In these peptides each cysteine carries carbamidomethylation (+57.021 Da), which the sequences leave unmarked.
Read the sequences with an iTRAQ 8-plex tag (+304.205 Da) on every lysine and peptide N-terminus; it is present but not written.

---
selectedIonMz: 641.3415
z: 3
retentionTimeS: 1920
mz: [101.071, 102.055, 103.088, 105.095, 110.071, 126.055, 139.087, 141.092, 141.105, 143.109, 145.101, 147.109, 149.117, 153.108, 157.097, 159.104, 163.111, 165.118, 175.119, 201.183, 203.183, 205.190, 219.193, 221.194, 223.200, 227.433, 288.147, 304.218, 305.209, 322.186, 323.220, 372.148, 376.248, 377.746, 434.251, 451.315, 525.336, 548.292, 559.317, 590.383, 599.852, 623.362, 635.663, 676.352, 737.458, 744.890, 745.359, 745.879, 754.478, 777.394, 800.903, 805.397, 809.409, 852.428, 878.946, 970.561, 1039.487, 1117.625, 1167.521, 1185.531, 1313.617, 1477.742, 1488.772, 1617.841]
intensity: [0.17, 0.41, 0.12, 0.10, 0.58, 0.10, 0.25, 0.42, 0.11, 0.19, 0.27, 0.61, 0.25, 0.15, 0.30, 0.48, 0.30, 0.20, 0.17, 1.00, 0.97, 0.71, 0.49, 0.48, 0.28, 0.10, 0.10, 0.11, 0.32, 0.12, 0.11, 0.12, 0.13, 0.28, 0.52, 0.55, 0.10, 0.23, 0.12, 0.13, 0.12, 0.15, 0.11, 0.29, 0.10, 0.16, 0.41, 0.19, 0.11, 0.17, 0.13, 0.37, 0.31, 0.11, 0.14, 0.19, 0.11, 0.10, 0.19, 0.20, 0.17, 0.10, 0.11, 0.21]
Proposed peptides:
1. ENQEFSEFRK	99%
Elemental formula: C71[13C]14H132N22[15N]2O26
Precursor mass error: -6.7 ppm
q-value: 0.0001
Neutral mass: 1921.003 Da
Explained peaks:
* 451.315 = y1
* 304.218 = y2++
* 754.478 = y3
* 377.746 = y3++
* 970.561 = y5
* 1117.625 = y6
* 559.317 = y6++
* 1488.772 = y9
* 744.890 = y9++
* 434.251 = b1
* 548.292 = b2
* 676.352 = b3
* 805.397 = b4
* 1039.487 = b6
* 590.383 = y2-NH3
* 737.458 = y3-NH3
* 635.663 = prec-NH3+++
* 372.148 = int NQE
* 101.071 = imm(Q)
* 102.055 = imm(E)
* 305.209 = tag ion

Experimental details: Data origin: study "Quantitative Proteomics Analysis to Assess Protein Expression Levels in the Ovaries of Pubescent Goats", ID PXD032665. Taxon: Capra hircus. Experimental condition: strain: Anhui white goat; material: ovary; itraq mix: prepubertal and pubertal ovaries. Enzymatic digestion was performed using trypsin. Acquisition instrument: Q Exactive HF.